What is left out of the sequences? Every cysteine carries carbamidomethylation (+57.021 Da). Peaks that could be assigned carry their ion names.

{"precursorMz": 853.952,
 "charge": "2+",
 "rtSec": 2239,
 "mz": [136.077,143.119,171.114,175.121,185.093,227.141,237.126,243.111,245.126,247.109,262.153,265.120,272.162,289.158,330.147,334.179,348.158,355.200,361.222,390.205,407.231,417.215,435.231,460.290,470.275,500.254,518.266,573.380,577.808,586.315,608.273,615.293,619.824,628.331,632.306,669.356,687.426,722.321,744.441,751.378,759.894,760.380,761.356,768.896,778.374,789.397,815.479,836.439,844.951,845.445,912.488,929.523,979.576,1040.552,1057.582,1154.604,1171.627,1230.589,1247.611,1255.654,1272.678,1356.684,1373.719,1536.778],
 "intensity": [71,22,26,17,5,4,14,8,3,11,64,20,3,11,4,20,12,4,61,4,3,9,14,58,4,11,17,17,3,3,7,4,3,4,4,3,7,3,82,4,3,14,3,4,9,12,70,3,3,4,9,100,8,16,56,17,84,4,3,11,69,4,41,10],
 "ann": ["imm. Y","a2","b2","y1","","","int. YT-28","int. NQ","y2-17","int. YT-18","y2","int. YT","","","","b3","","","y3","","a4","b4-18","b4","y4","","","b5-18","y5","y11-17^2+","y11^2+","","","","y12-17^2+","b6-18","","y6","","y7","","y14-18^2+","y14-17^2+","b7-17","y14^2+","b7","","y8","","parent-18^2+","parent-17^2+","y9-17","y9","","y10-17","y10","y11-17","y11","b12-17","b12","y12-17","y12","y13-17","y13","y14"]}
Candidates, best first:
1. AVYTTNQNAGNIVVSR	near certain
Modifications: none | Formula: C72H119N23O25 | Theoretical neutral mass: 1705.8747 Da | Protein: Noelin-2 (OLFM2, O95897) | Position in protein: 334-349 | Neutral mass: 1705.889 Da

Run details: The sample comes from Homo sapiens. Fragmentation type: HCD.